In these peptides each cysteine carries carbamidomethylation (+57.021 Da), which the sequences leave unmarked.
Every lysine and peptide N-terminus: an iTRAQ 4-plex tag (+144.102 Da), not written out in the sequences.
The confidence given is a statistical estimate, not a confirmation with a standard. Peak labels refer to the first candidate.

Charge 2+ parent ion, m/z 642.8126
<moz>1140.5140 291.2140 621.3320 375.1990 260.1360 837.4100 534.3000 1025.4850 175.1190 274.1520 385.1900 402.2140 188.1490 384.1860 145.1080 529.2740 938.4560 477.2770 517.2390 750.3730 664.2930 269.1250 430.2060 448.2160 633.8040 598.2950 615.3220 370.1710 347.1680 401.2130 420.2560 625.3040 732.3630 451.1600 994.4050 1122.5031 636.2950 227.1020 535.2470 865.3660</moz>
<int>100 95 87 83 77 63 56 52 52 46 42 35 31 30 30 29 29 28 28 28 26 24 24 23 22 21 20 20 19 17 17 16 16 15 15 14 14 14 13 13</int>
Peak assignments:
| m/z | ion |
|---|---|
| 145.1080 | tag ion |
| 260.1360 | b1 |
| 291.2140 | y1 |
| 347.1680 | b2 |
| 420.2560 | y2 |
| 430.2060 | b3-18 |
| 448.2160 | b3 |
| 477.2770 | y3 |
| 517.2390 | b4-18 |
| 534.3000 | y4 |
| 535.2470 | b4 |
| 621.3320 | y5 |
| 633.8040 | p-18(2+) |
| 636.2950 | a5 |
| 664.2930 | b5 |
| 732.3630 | y6-18 |
| 750.3730 | y6 |
| 837.4100 | y7 |
| 865.3660 | b8 |
| 938.4560 | y8 |
| 994.4050 | b9 |
| 1025.4850 | y9 |
ID: DSTSESGGEK
Probability correct: 99%
PTMs: only the fixed ones
Mass error: +1.7 ppm
Matched intensity: 56%
Backbone bonds with an ion: 9 of 9
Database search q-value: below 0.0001
Protein's organism: Mus musculus

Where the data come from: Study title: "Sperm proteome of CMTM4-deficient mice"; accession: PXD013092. Organism(s): Mus musculus. Protein cleavage by trypsin. For these measurements the instrument was Q Exactive.